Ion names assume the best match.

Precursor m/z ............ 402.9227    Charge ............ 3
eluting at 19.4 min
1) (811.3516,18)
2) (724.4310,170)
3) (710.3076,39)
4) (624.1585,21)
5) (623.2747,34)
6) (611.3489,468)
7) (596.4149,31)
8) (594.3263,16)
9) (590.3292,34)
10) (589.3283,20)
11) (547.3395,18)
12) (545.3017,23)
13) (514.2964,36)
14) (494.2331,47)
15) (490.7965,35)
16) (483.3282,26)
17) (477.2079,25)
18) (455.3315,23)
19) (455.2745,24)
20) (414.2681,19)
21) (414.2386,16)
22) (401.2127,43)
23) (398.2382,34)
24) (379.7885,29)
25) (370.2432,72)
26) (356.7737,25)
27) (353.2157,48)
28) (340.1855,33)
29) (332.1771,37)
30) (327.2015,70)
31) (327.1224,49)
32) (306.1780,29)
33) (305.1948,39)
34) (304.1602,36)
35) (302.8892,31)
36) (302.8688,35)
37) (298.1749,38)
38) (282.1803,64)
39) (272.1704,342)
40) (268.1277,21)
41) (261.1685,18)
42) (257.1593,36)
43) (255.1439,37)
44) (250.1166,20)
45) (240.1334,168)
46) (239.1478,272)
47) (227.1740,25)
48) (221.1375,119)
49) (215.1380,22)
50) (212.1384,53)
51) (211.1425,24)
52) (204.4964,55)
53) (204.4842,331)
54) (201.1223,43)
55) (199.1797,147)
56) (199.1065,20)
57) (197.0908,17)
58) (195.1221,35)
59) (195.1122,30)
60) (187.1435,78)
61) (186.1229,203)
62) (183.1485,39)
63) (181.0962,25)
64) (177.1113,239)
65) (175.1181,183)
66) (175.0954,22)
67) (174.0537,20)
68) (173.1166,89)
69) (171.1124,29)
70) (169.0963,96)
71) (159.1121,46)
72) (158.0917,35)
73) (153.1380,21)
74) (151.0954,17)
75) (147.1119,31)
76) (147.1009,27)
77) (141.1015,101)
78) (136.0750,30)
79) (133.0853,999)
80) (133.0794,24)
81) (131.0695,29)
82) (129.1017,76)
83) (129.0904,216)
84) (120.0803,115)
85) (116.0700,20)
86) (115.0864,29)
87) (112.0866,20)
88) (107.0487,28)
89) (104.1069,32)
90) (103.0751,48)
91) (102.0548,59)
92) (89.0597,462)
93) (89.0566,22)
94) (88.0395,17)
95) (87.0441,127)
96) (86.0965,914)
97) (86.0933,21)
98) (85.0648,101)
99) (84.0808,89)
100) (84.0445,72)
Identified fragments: 86.0965 is L/I immonium, 611.3489 is y5, 272.1704 is y2, 175.1181 is y1, 724.4310 is y6, 199.1797 is a2, 84.0445 is E-H2O immonium, 370.2432 is internal LAK(cam), 102.0548 is E immonium, 401.2127 is y3, 255.1439 is y2-NH3, 514.2964 is y4, 158.0917 is y1-NH3, 490.7965 is y8++, 340.1855 is internal PIE, 596.4149 is b5, 306.1780 is y5++, 483.3282 is b4, 227.1740 is b2, 455.2745 is y7++, 455.3315 is a4, 112.0866 is R-NH3 immonium, 547.3395 is y9++, 594.3263 is y5-NH3
Proposed sequence: ILAK(cam)LPIEPR 0.90
Elemental formula: C56H99N15O14 | Calculated monoisotopic mass: 1205.7496 Da | Intensity explained: 33% | Bonds covered: 9 of 9

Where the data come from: Organism of origin: Mus musculus. Sample details: treatment: anti-DBT antibody pull-down. The proteins had been digested by trypsin. Instrument: Q Exactive (fragmentation by HCD).